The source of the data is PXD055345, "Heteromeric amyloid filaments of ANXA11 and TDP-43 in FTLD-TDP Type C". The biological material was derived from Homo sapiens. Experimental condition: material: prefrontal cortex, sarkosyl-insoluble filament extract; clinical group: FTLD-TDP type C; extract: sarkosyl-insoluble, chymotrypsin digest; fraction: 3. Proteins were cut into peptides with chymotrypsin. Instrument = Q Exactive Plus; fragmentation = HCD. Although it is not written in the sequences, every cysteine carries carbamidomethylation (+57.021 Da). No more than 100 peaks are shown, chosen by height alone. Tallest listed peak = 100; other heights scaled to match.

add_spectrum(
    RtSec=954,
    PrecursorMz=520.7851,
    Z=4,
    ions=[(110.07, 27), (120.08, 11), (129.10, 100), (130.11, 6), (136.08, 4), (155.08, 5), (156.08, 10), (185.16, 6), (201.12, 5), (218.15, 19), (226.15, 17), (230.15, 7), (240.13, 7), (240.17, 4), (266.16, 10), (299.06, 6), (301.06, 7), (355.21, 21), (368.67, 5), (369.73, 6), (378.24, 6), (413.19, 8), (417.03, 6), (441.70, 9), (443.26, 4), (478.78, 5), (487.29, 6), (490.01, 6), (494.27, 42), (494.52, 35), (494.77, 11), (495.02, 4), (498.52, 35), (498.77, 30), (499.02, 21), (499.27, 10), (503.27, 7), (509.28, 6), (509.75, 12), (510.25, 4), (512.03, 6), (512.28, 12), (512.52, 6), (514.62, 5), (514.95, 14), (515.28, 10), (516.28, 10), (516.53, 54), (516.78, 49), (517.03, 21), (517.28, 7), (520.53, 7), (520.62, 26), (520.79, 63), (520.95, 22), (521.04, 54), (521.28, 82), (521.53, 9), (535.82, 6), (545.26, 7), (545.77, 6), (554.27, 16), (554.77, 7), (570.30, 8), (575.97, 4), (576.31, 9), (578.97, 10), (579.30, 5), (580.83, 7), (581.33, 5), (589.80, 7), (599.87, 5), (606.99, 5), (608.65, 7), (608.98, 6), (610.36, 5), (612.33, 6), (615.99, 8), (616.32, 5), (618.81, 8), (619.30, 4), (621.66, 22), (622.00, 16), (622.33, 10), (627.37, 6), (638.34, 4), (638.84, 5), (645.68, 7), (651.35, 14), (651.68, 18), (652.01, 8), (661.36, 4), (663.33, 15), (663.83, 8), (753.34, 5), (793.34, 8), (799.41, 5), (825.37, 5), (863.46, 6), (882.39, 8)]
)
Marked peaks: 218.15 (y2); 355.21 (y3); 825.37 (y7); 413.19 (y7²⁺); 882.39 (y8); 441.70 (y8²⁺); 554.27 (y10²⁺); 589.80 (y11²⁺); 663.33 (y12²⁺); 608.65 (y16³⁺); 651.35 (y17³⁺); 129.10 (b2²⁺); 627.37 (b5); 378.24 (b6²⁺); 487.29 (b8²⁺); 535.82 (b9²⁺); 599.87 (b10²⁺); 863.46 (b15²⁺); 575.97 (b15³⁺); 621.66 (b16³⁺); 201.12 (y2-NH3); 545.26 (y10-H2O²⁺); 240.17 (b2-NH3); 610.36 (b5-NH3); 369.73 (b6-NH3²⁺); 443.26 (b7-NH3²⁺); 478.78 (b8-NH3²⁺); 516.53 (precursor-NH3⁴⁺); 520.79 (precursor⁴⁺); 155.08 (internal-GP); 226.15 (internal-PK); 266.16 (internal-HK); 110.07 (Imm-H); 120.08 (Imm-F); 516.78 (precursor-NH3⁴⁺ iso1); 517.03 (precursor-NH3⁴⁺ iso2); 517.28 (precursor-NH3⁴⁺ iso3); 521.04 (precursor⁴⁺ iso1); 521.28 (precursor⁴⁺ iso2); 521.53 (precursor⁴⁺ iso3); 545.77 (y10-H2O²⁺ iso1); 554.77 (y10²⁺ iso1); 622.00 (b16³⁺ iso1); 622.33 (b16³⁺ iso2); 651.68 (y17³⁺ iso1); 652.01 (y17³⁺ iso2); 663.83 (y12²⁺ iso1)
Putative peptide: KKLQEKFAPKGPEEDHKA
Probability correct: 99%
Elemental formula: C93H150N26O28; Calculated mass: 2079.1113 Da; Bond coverage: 11 of 17; Measured neutral mass: 2079.111 Da; Order taken from the database: L3-E5, P12-D15, K17-A18